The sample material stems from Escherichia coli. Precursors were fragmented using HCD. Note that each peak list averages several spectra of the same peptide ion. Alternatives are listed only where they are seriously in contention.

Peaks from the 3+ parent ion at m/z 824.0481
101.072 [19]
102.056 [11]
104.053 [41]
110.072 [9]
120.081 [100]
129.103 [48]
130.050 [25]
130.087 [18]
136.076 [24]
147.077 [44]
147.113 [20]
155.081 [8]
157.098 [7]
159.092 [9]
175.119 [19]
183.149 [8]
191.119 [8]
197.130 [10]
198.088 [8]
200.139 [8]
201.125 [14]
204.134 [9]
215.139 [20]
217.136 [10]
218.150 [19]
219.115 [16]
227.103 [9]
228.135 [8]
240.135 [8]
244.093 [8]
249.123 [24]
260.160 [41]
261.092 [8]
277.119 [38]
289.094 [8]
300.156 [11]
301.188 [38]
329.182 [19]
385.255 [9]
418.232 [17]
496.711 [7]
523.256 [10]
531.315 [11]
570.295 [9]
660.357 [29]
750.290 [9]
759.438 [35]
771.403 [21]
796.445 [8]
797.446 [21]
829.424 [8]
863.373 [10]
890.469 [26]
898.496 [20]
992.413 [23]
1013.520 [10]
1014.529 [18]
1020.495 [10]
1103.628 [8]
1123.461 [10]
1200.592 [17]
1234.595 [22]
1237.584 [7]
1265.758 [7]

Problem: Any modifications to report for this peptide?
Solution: Yes, report carbamidomethylation on C5.

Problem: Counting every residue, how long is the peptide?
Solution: It contains 22 residues.

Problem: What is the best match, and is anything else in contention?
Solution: FANEC(+57.02)QIEMLGSAEMVELAEAK - high

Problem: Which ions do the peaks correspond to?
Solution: immonium F = 120.081; y1-18 = 129.103; immonium M = 104.053; y6 = 660.357; y8 = 890.469; b8 = 992.413; y12 = 1234.595; y1 = 147.113; immonium Q = 101.072; y2 = 218.150; y3-18 = 329.182; y1-17 = 130.087; y4 = 418.232; b2 = 219.115; y2-17 = 201.125; immonium E = 102.056; y5 = 531.315; b9 = 1123.461; b7 = 863.373; b6 = 750.290; a2 = 191.119; y2-18 = 200.139

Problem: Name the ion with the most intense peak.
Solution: That's immonium F at m/z 120.081, in other words the immonium ion of phenylalanine.